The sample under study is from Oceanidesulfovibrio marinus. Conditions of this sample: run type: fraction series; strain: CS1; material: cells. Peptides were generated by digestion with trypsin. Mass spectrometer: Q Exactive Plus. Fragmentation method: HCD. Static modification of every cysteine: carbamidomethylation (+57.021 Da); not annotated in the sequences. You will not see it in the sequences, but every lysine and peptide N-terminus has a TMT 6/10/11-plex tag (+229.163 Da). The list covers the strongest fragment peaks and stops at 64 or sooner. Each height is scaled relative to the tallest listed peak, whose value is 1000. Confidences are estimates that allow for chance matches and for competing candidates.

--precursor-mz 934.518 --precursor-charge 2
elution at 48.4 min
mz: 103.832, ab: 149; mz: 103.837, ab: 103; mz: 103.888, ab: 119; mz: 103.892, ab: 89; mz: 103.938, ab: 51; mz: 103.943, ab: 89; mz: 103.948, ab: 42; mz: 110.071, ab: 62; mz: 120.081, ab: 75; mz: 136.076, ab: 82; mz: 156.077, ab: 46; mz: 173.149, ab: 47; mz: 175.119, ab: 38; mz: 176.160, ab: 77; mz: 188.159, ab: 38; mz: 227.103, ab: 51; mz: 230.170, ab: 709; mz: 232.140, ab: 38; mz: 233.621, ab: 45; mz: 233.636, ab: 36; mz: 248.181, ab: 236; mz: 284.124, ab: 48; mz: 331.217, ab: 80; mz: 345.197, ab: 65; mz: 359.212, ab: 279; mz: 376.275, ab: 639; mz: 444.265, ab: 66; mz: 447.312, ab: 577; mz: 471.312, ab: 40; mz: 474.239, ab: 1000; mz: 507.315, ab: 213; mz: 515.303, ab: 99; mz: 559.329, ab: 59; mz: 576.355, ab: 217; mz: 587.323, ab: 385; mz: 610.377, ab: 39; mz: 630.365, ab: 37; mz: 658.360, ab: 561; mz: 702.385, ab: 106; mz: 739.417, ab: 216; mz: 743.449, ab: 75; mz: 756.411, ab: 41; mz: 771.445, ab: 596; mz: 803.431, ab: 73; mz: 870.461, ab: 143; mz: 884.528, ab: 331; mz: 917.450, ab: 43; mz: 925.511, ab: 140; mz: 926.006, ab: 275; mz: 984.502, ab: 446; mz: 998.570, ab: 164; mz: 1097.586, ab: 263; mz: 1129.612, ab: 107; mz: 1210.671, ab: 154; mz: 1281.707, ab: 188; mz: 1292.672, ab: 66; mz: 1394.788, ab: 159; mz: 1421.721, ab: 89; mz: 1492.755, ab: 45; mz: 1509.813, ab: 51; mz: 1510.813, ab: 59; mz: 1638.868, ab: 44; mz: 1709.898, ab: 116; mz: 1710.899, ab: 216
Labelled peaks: [(136.076, "Y immonium"), (230.170, "tag ion"), (331.217, "a1"), (359.212, "b1"), (376.275, "y1"), (447.312, "y2"), (474.239, "b2"), (559.329, "a3"), (576.355, "y3"), (587.323, "b3"), (630.365, "a4"), (658.360, "b4"), (739.417, "y4"), (743.449, "a5"), (771.445, "b5"), (870.461, "y5"), (884.528, "b6"), (925.511, "prec-18^2"), (926.006, "prec-17^2"), (984.502, "y6"), (998.570, "b7"), (1097.586, "y7"), (1129.612, "b8"), (1210.671, "y8"), (1281.707, "y9"), (1292.672, "b9"), (1394.788, "y10"), (1421.721, "b10"), (1492.755, "b11"), (1509.813, "y11"), (1510.813, "y11 M+1")]
Possible sequences:
  EDIALINMYEAK: 99%
PTMs: only the fixed ones
Calculated monoisotopic mass: 1867.0167 Da
Intensity explained: 76%
From protein: 6-phosphofructokinase (DQK91_11620, A0A6P1ZFA1)
Protein positions: 78-89
Protein's organism: Oceanidesulfovibrio marinus
Precursor neutral mass: 1867.021 Da
Stretches of unproven order: none